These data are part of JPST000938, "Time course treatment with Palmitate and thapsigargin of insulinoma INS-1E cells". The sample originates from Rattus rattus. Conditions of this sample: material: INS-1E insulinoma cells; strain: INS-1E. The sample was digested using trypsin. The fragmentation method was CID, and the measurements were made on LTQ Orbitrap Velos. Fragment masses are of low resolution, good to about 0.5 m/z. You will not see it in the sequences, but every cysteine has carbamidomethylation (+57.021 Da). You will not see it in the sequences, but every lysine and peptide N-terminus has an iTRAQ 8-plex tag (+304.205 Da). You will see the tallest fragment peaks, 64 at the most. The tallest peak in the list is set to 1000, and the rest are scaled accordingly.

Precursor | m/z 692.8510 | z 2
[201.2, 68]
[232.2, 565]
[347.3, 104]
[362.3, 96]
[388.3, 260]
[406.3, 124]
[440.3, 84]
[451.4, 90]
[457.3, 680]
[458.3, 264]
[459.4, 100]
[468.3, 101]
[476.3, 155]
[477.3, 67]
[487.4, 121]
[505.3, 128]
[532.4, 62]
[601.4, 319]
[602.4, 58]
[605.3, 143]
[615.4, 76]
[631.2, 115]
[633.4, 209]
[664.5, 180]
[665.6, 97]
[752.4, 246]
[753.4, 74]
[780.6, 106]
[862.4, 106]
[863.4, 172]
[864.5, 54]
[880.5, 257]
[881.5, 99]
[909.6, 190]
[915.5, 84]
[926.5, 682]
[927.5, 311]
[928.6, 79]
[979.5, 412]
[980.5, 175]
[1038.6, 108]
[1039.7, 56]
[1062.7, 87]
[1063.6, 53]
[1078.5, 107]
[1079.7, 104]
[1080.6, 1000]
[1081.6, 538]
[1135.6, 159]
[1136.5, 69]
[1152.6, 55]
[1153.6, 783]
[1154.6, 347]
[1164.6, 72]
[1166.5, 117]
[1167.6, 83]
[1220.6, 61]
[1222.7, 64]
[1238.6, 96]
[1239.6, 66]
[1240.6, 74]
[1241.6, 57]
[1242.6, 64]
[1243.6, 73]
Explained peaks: 232.2 y2 | 347.3 y3 | 476.3 y4 | 605.3 y5 | 752.4 y6 | 880.5 y7 | 979.5 y8 | 406.3 b1 | 505.3 b2 | 633.4 b3 | 780.6 b4 | 909.6 b5 | 1038.6 b6 | 1153.6 b7 | 862.4 y7-H2O | 863.4 y7-NH3 | 487.4 b2-H2O | 615.4 b3-H2O | 1135.6 b7-H2O | 753.4 y6 13C | 864.5 y7-NH3 13C | 881.5 y7 13C | 980.5 y8 13C | 1039.7 b6 13C | 1154.6 b7 13C
Proposed sequence: TVQFEEN(deam)GR (0.99)
Mods: deamidation on N7
Elemental formula: C52[13C]7H93N16[15N]O21
Calculated mass: 1383.6937 Da
Error: -4.5 ppm
Intensity explained: 43%
Cleavages seen: 7 of 8
Protein match: T-complex protein 1 subunit gamma (Cct3, Q6P502)
Neutral mass: 1383.687 Da
Residues whose order the peaks leave open: G8-R9